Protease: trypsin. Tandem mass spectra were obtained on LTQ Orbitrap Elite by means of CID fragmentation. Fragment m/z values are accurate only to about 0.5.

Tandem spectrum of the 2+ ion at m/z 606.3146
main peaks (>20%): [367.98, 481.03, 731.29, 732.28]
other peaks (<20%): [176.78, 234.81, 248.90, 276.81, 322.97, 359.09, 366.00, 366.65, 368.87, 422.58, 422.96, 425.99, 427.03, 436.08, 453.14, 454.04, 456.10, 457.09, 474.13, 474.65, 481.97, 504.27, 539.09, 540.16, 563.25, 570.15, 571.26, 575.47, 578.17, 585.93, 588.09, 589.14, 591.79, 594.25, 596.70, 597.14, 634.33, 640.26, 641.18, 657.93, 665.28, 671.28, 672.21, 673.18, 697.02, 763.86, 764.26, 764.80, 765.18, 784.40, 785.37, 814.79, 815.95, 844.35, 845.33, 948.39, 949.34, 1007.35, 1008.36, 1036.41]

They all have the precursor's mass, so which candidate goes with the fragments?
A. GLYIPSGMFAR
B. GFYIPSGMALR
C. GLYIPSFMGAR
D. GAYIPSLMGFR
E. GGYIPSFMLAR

B.

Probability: 99%
Peak identities:
731.29	y7
481.03	b4
367.98	b3
732.28	y7 13C
453.14	a4
844.35	y8
597.14	precursor-H2O²⁺
368.87	b3 13C
481.97	b4 13C
504.27	y9²⁺
366.00	y7²⁺
1007.35	y9
634.33	y6
845.33	y8 13C
578.17	b5
422.58	y8²⁺
359.09	y3
1008.36	y9 13C